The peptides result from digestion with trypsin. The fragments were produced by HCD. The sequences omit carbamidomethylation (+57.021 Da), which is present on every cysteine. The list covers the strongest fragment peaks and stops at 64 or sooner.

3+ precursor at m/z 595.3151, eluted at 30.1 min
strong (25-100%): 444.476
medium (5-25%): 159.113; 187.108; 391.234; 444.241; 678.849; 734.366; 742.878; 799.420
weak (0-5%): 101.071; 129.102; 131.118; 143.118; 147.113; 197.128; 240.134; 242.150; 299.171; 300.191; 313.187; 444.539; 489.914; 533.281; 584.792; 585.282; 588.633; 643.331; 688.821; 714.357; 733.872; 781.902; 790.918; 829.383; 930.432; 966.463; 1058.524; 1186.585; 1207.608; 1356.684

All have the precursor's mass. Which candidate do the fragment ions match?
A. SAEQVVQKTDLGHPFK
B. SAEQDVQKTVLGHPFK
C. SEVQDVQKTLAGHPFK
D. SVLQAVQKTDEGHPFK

D. The counts of b and y ions that match are 2 for A, 2 for B, 2 for C and 14 for D.

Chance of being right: 0.95
Competing matches: SVIQAVQKSEEGHPFK, probability 0.05
Explained peaks (top candidate):
immonium Q	101.071
y1-H2O	129.102
y1	147.113
a2	159.113
b2	187.108
internal LQ	242.150
internal QAV	299.171
b3	300.191
internal LQA	313.187
y3	391.234
y14(3+)	533.281
y10-H2O(2+)	584.792
y10-NH3(2+)	585.282
y11(2+)	643.331
y12(2+)	678.849
y6	714.357
y13-H2O(2+)	733.872
y13-NH3(2+)	734.366
y13(2+)	742.878
y14(2+)	799.420
y7	829.383
y8	930.432
y9	1058.524
y10	1186.585
y12	1356.684